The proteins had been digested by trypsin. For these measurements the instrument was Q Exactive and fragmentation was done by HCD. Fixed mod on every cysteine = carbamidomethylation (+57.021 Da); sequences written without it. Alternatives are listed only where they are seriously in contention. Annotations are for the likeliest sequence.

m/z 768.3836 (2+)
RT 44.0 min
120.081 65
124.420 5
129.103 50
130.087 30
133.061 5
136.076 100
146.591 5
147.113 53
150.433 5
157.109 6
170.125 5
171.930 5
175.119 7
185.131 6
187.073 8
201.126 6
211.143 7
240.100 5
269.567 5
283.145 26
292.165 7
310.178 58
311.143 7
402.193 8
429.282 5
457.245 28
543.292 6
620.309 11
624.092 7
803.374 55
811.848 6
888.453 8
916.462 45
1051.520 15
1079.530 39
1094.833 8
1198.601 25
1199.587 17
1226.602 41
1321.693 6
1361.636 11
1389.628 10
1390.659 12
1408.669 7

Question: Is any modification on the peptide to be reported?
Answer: No.

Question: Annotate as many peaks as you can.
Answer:
y1	147.113
y2	310.178
y3	457.245
y4	620.309
b5	543.292
b7	803.374
b7++	402.193
b8	916.462
b9	1079.530
b10	1226.602
y1-H2O	129.103
y1-NH3	130.087
y2-H2O	292.165
y11-H2O	1361.636
a10	1198.601
internal GE	187.073
internal LS	201.126
internal YF-CO	283.145
internal YF	311.143
F immonium	120.081
Y immonium	136.076

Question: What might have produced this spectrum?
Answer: RLSGEMEIYFYK (0.99)

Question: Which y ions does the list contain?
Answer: y1, y2, y3 and y4.

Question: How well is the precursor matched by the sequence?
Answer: The error is +2.4 ppm relative to the theoretical m/z of 768.3818.